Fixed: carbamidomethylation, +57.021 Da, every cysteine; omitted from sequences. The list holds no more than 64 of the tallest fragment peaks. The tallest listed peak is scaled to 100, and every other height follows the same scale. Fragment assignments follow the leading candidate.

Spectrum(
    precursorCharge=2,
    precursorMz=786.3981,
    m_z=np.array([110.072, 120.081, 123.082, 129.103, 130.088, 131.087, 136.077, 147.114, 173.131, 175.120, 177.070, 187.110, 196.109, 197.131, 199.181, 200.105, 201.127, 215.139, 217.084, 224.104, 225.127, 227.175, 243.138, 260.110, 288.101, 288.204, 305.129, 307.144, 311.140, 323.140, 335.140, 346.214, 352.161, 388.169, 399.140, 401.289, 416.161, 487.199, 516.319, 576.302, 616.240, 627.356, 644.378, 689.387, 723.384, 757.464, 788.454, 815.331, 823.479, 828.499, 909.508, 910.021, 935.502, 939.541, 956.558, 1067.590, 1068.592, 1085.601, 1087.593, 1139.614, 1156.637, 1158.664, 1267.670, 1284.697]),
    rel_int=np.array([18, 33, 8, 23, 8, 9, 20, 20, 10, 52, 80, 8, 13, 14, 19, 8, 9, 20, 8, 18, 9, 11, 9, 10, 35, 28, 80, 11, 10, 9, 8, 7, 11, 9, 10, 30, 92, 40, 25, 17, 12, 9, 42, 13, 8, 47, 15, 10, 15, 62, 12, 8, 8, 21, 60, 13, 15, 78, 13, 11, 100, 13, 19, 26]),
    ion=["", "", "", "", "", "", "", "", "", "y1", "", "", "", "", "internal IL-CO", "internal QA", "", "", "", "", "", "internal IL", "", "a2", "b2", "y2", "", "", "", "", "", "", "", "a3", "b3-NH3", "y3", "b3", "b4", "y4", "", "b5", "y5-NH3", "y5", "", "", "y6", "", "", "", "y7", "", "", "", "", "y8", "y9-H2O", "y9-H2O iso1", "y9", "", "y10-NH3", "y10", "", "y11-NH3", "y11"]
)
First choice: (+27.99)-MQQAEQALQDILR
ID confidence: fairly confident, 90%
PTMs: formylation on the N-terminus; Molecular formula: C65H110N20O23S; Theoretical neutral mass: 1570.7773 Da; Mass error: +2.7 ppm; Intensity explained: 58%; Protein: Laminin subunit gamma-2 (LAMC2, Q13753); Residues: 653-665; Taxon: Homo sapiens; Residues whose order the peaks leave open: M1-Q2

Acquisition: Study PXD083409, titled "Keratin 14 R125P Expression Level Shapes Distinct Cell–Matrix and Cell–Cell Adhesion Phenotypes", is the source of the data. Taxon: Homo sapiens. Cleavage enzyme: trypsin. Recorded on Q Exactive HF.